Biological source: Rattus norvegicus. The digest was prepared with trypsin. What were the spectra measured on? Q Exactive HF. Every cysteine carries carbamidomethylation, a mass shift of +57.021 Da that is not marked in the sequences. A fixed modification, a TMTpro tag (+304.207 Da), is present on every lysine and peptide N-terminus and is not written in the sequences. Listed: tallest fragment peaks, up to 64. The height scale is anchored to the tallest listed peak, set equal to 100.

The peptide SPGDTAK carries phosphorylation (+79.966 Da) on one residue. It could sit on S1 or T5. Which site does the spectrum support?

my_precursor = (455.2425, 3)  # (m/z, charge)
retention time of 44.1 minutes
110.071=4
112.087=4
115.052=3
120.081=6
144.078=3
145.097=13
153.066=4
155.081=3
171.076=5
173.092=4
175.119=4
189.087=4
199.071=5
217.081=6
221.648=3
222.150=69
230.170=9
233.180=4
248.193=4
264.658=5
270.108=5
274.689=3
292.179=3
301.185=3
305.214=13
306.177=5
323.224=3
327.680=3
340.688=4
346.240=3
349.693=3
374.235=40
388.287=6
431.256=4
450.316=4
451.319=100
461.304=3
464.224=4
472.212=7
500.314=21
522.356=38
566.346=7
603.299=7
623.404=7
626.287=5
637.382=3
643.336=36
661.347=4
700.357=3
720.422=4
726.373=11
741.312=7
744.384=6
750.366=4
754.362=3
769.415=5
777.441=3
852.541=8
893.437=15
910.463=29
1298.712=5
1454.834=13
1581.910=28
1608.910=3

The signal assigned to b1 at 472.212, y3 at 623.404 and b4 at 741.312 is compatible with S1 and not with T5. With the modification at S1, the peptide reads S(+79.97)PGDTAK.

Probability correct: 99%
Identified fragments: 451.319 y1 | 522.356 y2 | 623.404 y3 | 472.212 b1 | 626.287 b3 | 741.312 b4 | 720.422 y4-H2O | 777.441 y5-H2O | 643.336 b4-H3PO4 | 744.384 b5-H3PO4 | 270.108 internal PGD | 305.214 intact tag